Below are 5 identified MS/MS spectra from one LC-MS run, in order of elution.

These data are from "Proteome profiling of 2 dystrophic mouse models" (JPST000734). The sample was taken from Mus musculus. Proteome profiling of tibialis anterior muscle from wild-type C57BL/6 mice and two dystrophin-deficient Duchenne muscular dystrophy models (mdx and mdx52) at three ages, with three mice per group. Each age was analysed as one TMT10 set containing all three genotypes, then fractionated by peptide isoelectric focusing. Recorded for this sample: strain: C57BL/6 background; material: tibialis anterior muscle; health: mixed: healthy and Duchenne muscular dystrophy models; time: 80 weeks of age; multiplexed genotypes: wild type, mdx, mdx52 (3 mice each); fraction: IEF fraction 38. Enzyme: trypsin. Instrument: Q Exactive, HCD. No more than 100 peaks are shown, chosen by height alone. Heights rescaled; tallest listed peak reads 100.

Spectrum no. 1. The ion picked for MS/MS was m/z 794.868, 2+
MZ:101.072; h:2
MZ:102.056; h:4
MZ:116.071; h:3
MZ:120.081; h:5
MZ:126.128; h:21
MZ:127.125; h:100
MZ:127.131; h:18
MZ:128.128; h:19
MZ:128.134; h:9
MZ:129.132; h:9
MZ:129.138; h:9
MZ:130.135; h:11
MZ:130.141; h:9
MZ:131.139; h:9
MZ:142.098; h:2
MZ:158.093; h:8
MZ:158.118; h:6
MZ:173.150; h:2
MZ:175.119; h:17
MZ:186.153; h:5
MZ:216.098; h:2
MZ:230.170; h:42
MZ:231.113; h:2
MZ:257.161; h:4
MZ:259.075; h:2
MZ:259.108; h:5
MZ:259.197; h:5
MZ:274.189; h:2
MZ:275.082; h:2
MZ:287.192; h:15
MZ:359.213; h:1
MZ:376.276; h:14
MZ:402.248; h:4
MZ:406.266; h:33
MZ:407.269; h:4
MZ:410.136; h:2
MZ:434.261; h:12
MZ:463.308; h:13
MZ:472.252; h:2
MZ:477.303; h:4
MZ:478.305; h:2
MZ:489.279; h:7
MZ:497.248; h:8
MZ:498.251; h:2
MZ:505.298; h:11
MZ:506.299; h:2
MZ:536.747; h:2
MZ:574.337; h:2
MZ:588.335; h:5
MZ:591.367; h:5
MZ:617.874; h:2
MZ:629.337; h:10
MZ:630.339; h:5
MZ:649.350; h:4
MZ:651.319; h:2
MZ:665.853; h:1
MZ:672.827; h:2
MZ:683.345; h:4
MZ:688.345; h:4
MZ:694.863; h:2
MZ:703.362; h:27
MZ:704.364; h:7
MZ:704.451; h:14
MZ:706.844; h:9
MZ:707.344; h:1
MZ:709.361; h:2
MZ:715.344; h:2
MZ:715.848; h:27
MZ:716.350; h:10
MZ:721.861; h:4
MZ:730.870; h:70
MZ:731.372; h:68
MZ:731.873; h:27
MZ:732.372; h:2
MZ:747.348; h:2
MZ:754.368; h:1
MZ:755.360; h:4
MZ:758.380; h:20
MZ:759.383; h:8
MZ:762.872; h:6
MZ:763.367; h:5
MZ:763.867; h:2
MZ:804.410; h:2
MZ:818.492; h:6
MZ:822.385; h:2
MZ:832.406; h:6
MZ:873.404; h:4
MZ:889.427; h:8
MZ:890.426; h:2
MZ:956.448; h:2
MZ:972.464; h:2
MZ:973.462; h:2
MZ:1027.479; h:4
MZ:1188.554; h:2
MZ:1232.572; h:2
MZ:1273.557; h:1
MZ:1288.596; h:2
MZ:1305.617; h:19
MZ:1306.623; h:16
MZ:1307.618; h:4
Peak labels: y_1+ = 175.119, y_2+ = 274.189, y_3+ = 402.248, y_4+ = 489.279, y_7+ = 822.385, b_1+ = 287.192, b_2+ = 434.261, b_3+ = 505.298, y_1-NH3+ = 158.093, y_2-NH3+ = 257.161, y_4-NH3+ = 472.252, y_6-CH4SO+ = 629.337, y_7-CH4SO+ = 758.380, y_8-CH4SO+ = 873.404, b_4-CH4SO+ = 588.335, b_5-CH4SO+ = 703.362, b_6-CH4SO+ = 832.406, b_7-CH4SO+ = 889.427, a_1+ = 259.197, a_2+ = 406.266, a_3+ = 477.303, p-CH4SO++ = 762.872, imm Q = 101.072, imm E = 102.056, imm F = 120.081, cleaved tag = 230.170, reporter ion = 126.128, reporter ion = 127.125, reporter ion = 127.131, reporter ion = 128.128, reporter ion = 128.134, reporter ion = 129.132, reporter ion = 129.138, reporter ion = 130.135, reporter ion = 130.141, reporter ion = 131.139, a_2+ 13C = 407.269, a_3+ 13C = 478.305, b_3+ 13C = 506.299, y_6-CH4SO+ 13C = 630.339, b_5-CH4SO+ 13C = 704.364, y_7-CH4SO+ 13C = 759.383, b_7-CH4SO+ 13C = 890.426
Top candidate: [TMT6plex]-GFAM[Oxidation]DEGM[Oxidation]SQVR (prob. 0.99)

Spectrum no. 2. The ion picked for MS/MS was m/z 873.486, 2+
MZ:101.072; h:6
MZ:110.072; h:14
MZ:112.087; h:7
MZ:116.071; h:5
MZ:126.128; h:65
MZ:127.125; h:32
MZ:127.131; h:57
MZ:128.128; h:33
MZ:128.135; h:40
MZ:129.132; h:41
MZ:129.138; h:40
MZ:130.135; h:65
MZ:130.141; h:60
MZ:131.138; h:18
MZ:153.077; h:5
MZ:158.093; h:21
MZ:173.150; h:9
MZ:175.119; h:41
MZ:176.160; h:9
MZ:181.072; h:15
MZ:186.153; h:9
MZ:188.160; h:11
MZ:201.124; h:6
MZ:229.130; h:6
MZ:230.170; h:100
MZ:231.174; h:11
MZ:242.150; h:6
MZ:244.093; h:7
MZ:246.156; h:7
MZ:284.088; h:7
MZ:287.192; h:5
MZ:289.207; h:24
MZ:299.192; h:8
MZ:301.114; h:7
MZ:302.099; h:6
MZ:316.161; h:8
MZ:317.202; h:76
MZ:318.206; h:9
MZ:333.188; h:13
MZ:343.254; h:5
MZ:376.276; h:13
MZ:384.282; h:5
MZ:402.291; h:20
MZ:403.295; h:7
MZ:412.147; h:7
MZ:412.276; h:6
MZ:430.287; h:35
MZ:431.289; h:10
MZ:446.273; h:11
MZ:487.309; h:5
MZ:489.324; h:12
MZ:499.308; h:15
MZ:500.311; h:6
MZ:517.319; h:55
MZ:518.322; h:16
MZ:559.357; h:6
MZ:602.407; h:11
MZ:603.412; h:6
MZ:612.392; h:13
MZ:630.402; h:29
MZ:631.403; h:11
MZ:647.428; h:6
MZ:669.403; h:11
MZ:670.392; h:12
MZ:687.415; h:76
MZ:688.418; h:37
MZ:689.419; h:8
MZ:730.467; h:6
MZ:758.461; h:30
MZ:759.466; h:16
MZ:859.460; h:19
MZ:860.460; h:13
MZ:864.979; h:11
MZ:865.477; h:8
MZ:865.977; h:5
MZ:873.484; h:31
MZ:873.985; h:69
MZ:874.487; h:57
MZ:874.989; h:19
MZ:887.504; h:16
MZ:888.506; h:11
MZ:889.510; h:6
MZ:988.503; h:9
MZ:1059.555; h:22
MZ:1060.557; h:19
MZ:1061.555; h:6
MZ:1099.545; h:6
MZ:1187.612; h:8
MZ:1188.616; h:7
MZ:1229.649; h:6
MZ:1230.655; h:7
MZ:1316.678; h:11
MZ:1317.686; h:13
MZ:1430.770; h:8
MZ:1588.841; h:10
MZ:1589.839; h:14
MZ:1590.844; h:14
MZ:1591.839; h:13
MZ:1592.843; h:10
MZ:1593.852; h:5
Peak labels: y_1+ = 175.119, y_2+ = 246.156, y_3+ = 333.188, y_4+ = 446.273, y_5+ = 559.357, y_6+ = 687.415, y_8+ = 859.460, y_9+ = 988.503, y_11+ = 1229.649, y_12+ = 1316.678, b_1+ = 317.202, b_2+ = 430.287, b_3+ = 517.319, b_4+ = 630.402, b_5+ = 758.461, b_6+ = 887.504, b_8+ = 1059.555, b_9+ = 1187.612, y_1-NH3+ = 158.093, y_2-NH3+ = 229.130, y_3-NH3+ = 316.161, y_6-H2O+ = 669.403, y_6-NH3+ = 670.392, y_10-NH3+ = 1099.545, b_2-H2O+ = 412.276, b_3-H2O+ = 499.308, b_4-H2O+ = 612.392, a_1+ = 289.207, a_2+ = 402.291, a_3+ = 489.324, a_4+ = 602.407, a_5+ = 730.467, p++ = 873.484, int. LS = 201.124, int. LQ = 242.150, int. DQ = 244.093, int. EGD-H2O = 284.088, int. GDQ = 301.114, int. EGD = 302.099, imm Q = 101.072, imm R-NH3 = 112.087, cleaved tag = 230.170, reporter ion = 126.128, reporter ion = 127.125, reporter ion = 127.131, reporter ion = 128.128, reporter ion = 128.135, reporter ion = 129.132, reporter ion = 129.138, reporter ion = 130.135, reporter ion = 130.141, reporter ion = 131.138, cleaved tag 13C = 231.174, b_1+ 13C = 318.206, a_2+ 13C = 403.295, b_2+ 13C = 431.289, b_3-H2O+ 13C = 500.311, b_3+ 13C = 518.322, a_4+ 13C = 603.412, b_4+ 13C = 631.403, y_6+ 13C = 688.418, y_6+ 13C2 = 689.419, b_5+ 13C = 759.466, y_8+ 13C = 860.460, b_6+ 13C = 888.506, b_6+ 13C2 = 889.510, b_8+ 13C = 1060.557, b_8+ 13C2 = 1061.555, b_9+ 13C = 1188.616, y_11+ 13C = 1230.655, y_12+ 13C = 1317.686
Top candidate: [TMT6plex]-SLSLQEGDQLLSAR (prob. 0.99)

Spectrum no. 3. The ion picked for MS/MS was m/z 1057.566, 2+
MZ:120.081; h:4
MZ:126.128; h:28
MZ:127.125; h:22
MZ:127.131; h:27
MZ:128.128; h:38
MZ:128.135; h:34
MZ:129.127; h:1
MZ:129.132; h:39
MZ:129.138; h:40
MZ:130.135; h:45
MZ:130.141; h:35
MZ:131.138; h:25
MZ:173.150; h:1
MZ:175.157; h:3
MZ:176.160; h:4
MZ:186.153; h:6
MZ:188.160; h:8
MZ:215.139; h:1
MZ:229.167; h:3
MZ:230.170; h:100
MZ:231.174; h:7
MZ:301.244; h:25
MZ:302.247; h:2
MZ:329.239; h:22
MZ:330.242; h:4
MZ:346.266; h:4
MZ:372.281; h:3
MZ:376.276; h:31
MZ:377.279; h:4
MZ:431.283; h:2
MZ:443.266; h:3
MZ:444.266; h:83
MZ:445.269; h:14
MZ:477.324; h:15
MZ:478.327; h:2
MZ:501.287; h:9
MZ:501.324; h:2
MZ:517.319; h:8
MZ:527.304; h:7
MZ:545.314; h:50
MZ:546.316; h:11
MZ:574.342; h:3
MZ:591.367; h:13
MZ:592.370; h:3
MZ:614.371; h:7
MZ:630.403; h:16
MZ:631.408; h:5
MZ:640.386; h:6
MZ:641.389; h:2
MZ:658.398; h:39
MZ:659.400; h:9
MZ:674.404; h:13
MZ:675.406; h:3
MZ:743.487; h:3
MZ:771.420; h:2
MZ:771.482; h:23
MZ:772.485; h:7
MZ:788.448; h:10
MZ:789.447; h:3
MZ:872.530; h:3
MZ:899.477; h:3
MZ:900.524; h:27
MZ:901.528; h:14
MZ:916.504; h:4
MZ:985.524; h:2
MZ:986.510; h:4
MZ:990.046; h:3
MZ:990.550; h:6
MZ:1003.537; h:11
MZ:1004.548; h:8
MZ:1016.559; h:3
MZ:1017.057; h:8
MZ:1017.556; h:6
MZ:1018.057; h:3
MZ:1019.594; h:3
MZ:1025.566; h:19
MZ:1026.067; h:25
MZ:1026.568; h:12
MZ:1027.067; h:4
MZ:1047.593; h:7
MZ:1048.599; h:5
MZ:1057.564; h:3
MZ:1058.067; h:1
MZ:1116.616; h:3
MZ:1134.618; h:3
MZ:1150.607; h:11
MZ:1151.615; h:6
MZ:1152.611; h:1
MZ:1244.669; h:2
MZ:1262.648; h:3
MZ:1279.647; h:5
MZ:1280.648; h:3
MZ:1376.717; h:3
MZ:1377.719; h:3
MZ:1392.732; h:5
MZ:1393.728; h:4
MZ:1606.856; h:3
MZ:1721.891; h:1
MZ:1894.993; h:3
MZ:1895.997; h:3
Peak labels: y_1+ = 376.276, y_2+ = 477.324, y_3+ = 591.367, b_1+ = 329.239, b_2+ = 444.266, b_3+ = 545.314, b_4+ = 658.398, b_5+ = 771.482, b_6+ = 900.524, b_7+ = 1047.593, b_8+ = 1134.618, b_10+ = 1376.717, y_3-NH3+ = 574.342, y_4-CH4SO+ = 674.404, y_5-CH4SO+ = 788.448, y_6-CH4SO+ = 916.504, y_7-CH4SO+ = 1003.537, y_8-CH4SO+ = 1150.607, y_9-CH4SO+ = 1279.647, y_10-CH4SO+ = 1392.732, y_12-CH4SO+ = 1606.856, y_13-CH4SO+ = 1721.891, b_3-H2O+ = 527.304, b_4-H2O+ = 640.386, b_8-H2O+ = 1116.616, b_9-H2O+ = 1244.669, a_1+ = 301.244, a_3+ = 517.319, a_4+ = 630.403, a_5+ = 743.487, a_6+ = 872.530, a_7+ = 1019.594, p-CH4SO++ = 1025.566, p++ = 1057.564, int. TI = 215.139, imm F = 120.081, cleaved tag = 230.170, reporter ion = 126.128, reporter ion = 127.125, reporter ion = 127.131, reporter ion = 128.128, reporter ion = 128.135, reporter ion = 129.127, reporter ion = 129.132, reporter ion = 129.138, reporter ion = 130.135, reporter ion = 130.141, reporter ion = 131.138, cleaved tag 13C = 231.174, a_1+ 13C = 302.247, b_1+ 13C = 330.242, y_1+ 13C = 377.279, b_2+ 13C = 445.269, y_2+ 13C = 478.327, b_3+ 13C = 546.316, y_3+ 13C = 592.370, a_4+ 13C = 631.408, b_4-H2O+ 13C = 641.389, b_4+ 13C = 659.400, y_4-CH4SO+ 13C = 675.406, b_5+ 13C = 772.485, y_5-CH4SO+ 13C = 789.447, b_6+ 13C = 901.528, y_7-CH4SO+ 13C = 1004.548, p-CH4SO++ 13C = 1026.067, p-CH4SO++ 13C2 = 1026.568, p-CH4SO++ 13C3 = 1027.067, b_7+ 13C = 1048.599, p++ 13C = 1058.067, y_8-CH4SO+ 13C = 1151.615, y_8-CH4SO+ 13C2 = 1152.611, y_9-CH4SO+ 13C = 1280.648, b_10+ 13C = 1377.719, y_10-CH4SO+ 13C = 1393.728
Top candidate: [TMT6plex]-VDTILEFSQNM[Oxidation]NTK[TMT6plex] (prob. 0.99)

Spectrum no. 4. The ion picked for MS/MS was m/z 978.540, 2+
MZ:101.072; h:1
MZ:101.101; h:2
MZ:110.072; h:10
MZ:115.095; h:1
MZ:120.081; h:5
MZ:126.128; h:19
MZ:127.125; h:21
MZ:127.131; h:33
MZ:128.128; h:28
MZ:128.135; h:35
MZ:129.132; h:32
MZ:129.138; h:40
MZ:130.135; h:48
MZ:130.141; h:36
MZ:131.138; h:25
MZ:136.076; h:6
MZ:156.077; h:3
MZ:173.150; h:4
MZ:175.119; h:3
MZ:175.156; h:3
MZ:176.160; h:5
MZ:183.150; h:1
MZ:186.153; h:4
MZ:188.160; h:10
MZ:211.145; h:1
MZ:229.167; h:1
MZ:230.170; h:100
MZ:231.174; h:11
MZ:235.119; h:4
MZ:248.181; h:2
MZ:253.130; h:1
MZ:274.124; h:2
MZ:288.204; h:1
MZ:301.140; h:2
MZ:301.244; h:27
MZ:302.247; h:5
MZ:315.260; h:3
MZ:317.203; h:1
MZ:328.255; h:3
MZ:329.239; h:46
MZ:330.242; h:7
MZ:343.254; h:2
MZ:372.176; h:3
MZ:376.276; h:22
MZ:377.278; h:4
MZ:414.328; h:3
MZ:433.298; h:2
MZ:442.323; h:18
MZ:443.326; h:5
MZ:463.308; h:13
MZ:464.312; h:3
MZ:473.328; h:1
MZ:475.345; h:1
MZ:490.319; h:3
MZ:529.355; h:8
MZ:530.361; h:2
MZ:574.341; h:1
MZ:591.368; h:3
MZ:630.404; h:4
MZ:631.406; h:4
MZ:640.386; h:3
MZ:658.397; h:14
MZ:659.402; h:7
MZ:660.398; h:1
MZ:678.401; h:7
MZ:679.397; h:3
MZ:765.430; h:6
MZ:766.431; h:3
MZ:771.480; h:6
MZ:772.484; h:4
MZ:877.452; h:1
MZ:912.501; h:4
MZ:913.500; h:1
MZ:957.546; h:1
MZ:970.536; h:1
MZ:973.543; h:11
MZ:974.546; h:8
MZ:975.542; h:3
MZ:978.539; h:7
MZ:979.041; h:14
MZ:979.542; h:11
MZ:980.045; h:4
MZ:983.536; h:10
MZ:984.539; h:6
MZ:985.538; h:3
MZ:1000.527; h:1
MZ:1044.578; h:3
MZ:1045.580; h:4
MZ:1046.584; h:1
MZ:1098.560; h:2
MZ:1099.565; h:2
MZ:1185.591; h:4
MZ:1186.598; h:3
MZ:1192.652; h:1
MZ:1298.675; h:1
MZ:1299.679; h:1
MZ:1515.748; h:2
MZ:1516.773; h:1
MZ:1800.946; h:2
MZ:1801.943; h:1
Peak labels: y_1+ = 376.276, y_2+ = 463.308, y_3+ = 591.368, y_4+ = 678.401, y_5+ = 765.430, y_6+ = 912.501, y_7+ = 983.536, y_8+ = 1098.560, y_9+ = 1185.591, y_10+ = 1298.675, b_1+ = 329.239, b_2+ = 442.323, b_3+ = 529.355, b_4+ = 658.397, b_5+ = 771.480, b_7+ = 973.543, b_8+ = 1044.578, y_3-NH3+ = 574.341, b_4-H2O+ = 640.386, a_1+ = 301.244, a_2+ = 414.328, a_4+ = 630.404, p++ = 978.539, imm Q = 101.072, imm F = 120.081, cleaved tag = 230.170, reporter ion = 126.128, reporter ion = 127.125, reporter ion = 127.131, reporter ion = 128.128, reporter ion = 128.135, reporter ion = 129.132, reporter ion = 129.138, reporter ion = 130.135, reporter ion = 130.141, reporter ion = 131.138, cleaved tag 13C = 231.174, a_1+ 13C = 302.247, b_1+ 13C = 330.242, y_1+ 13C = 377.278, b_2+ 13C = 443.326, y_2+ 13C = 464.312, b_3+ 13C = 530.361, a_4+ 13C = 631.406, b_4+ 13C = 659.402, y_5+ 13C = 766.431, b_5+ 13C = 772.484, y_6+ 13C = 913.500, b_7+ 13C = 974.546, b_7+ 13C2 = 975.542, p++ 13C = 979.041, p++ 13C2 = 979.542, p++ 13C3 = 980.045, y_7+ 13C = 984.539, y_7+ 13C2 = 985.538, b_8+ 13C = 1045.580, b_8+ 13C2 = 1046.584, y_8+ 13C = 1099.565, y_9+ 13C = 1186.598, y_10+ 13C = 1299.679
Top candidate: [TMT6plex]-VISELSDAFSSQSK[TMT6plex] (prob. 0.99)

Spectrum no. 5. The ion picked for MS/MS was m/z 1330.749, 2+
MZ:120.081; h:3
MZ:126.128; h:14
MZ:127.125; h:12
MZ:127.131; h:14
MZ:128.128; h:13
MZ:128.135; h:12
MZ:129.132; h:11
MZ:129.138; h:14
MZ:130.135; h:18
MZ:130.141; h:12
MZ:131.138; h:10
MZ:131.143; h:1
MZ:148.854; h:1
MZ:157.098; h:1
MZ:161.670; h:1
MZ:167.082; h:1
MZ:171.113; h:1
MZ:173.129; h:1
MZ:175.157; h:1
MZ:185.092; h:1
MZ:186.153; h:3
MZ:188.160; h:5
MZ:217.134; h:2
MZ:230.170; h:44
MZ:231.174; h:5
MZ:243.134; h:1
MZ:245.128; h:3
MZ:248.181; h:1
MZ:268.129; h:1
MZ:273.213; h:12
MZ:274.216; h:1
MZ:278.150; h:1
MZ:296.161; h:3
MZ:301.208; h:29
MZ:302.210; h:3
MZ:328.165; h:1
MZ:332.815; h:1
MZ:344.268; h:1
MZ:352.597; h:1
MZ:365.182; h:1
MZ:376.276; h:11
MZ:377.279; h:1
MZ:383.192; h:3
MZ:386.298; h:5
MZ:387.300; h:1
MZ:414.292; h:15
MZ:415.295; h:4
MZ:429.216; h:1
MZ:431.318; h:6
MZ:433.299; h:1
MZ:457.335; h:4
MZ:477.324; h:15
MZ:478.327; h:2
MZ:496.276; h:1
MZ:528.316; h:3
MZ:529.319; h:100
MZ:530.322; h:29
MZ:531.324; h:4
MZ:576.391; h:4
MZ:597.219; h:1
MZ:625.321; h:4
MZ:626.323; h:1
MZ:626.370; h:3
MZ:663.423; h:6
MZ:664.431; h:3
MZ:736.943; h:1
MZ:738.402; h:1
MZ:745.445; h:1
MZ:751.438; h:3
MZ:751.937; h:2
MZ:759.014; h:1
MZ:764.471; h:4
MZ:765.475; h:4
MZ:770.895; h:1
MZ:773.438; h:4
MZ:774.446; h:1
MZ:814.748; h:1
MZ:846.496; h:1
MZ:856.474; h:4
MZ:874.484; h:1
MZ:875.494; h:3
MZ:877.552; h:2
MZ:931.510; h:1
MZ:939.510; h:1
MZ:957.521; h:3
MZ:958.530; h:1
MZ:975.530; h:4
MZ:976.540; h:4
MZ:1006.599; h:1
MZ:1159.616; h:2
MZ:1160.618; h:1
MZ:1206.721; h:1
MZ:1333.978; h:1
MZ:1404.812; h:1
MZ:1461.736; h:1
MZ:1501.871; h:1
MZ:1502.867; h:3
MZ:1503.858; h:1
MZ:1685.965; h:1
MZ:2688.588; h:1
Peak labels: y_1+ = 376.276, y_2+ = 477.324, y_3+ = 576.391, y_4+ = 663.423, y_5+ = 764.471, y_6+ = 877.552, y_7+ = 1006.599, y_9+ = 1206.721, y_11+ = 1404.812, y_12+ = 1501.871, y_12++ = 751.438, y_14+ = 1685.965, b_1+ = 301.208, b_2+ = 414.292, b_3+ = 529.319, b_4+ = 626.370, b_5+ = 773.438, b_6+ = 874.484, b_7+ = 975.530, b_9+ = 1159.616, b_6-H2O+ = 856.474, b_7-H2O+ = 957.521, a_1+ = 273.213, a_2+ = 386.298, a_5+ = 745.445, a_6+ = 846.496, int. PS-CO = 157.098, int. PS-H2O = 167.082, int. PS = 185.092, int. PF-CO = 217.134, int. LE = 243.134, int. PF = 245.128, int. PPT-H2O = 278.150, int. PPT = 296.161, int. TPSP = 383.192, int. PPTSL = 496.276, int. PPTSLE = 625.321, imm F = 120.081, cleaved tag = 230.170, reporter ion = 126.128, reporter ion = 127.125, reporter ion = 127.131, reporter ion = 128.128, reporter ion = 128.135, reporter ion = 129.132, reporter ion = 129.138, reporter ion = 130.135, reporter ion = 130.141, reporter ion = 131.138, reporter ion = 131.143, cleaved tag 13C = 231.174, a_1+ 13C = 274.216, b_1+ 13C = 302.210, y_1+ 13C = 377.279, a_2+ 13C = 387.300, b_2+ 13C = 415.295, y_2+ 13C = 478.327, b_3+ 13C = 530.322, b_3+ 13C2 = 531.324, int. PPTSLE 13C = 626.323, y_4+ 13C = 664.431, y_12++ 13C = 751.937, b_5+ 13C = 774.446, b_7-H2O+ 13C = 958.530, b_7+ 13C = 976.540, b_9+ 13C = 1160.618
Top candidate: [TMT6plex]-ALDPFTTPSPPTSLEITSVTK[TMT6plex] (prob. 0.99)